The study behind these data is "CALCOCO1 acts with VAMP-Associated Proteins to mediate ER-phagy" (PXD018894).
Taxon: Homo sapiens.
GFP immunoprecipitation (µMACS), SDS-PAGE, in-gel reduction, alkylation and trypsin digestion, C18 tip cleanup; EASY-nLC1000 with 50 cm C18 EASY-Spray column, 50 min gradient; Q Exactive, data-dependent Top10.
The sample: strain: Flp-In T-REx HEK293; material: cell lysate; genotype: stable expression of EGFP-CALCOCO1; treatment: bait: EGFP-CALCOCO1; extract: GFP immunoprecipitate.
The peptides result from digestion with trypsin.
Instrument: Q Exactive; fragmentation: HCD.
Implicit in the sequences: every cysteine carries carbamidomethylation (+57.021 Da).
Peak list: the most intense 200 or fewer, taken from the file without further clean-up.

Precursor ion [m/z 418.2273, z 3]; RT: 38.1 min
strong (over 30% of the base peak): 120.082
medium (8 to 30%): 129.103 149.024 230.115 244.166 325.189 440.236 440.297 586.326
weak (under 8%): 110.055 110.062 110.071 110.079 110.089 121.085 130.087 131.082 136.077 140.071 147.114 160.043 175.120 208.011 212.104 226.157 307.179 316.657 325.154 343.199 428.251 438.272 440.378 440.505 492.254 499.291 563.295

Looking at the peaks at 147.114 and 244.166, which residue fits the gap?
They sit 97.052 apart, and that matches proline (P) (residue mass 97.053).

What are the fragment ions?
147.114	y1 +K
244.166	y2 +P
492.254	y4 +TM(+15.99)
563.295	y5 +A
230.115	b2 +QT
343.199	b3 +L
129.103	y1-H2O
130.087	y1-NH3
226.157	y2-H2O
428.251	y4-CH4SO
499.291	y5-CH4SO
316.657	y6-H2O++
212.104	b2-H2O
325.189	b3-H2O
438.272	b4-H2O
586.326	b5-NH3
120.082	F immonium
121.085	F immonium isotope

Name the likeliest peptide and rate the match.
1. QTLLFSATM(+15.99)PK (near certain, 99%)